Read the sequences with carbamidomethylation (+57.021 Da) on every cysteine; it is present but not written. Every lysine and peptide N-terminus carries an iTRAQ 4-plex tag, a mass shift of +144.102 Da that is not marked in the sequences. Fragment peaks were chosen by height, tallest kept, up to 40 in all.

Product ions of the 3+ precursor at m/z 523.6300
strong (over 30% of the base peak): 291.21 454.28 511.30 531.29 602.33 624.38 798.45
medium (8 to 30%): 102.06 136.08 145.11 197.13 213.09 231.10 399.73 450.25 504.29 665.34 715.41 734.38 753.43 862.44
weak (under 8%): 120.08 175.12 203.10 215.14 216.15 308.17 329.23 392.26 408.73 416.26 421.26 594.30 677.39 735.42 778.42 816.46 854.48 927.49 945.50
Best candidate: ALSDALTELGYK
Conf.: confident, 99%
Precursor mass error: -1.2 ppm
Intensity explained: 83%
Bond coverage: 11 of 11
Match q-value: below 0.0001
Taxon: Mus musculus
Order not fixed by the main ion series: none
Fragment ions: {"291.21": "y1+", "454.28": "y2+", "511.30": "y3+", "624.38": "y4+", "753.43": "y5+", "854.48": "y6+", "216.15": "b1+", "329.23": "b2+", "416.26": "b3+", "531.29": "b4+", "602.33": "b5+", "715.41": "b6+", "816.46": "b7+", "945.50": "b8+", "735.42": "y5-H2O+", "798.45": "b7-H2O+", "927.49": "b8-H2O+", "197.13": "internal-LT-H2O", "203.10": "internal-TE-CO", "213.09": "internal-TE-H2O", "215.14": "internal-LT", "231.10": "internal-TE", "102.06": "E immonium", "136.08": "Y immonium", "145.11": "cleaved tag"}

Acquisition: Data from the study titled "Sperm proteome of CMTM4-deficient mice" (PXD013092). In terms of species, the sample is from Mus musculus. Recorded for this sample: material: sperm; itraq mix: Cmtm4 knockout and wild type. Enzyme: trypsin. Note that the instrument was Q Exactive.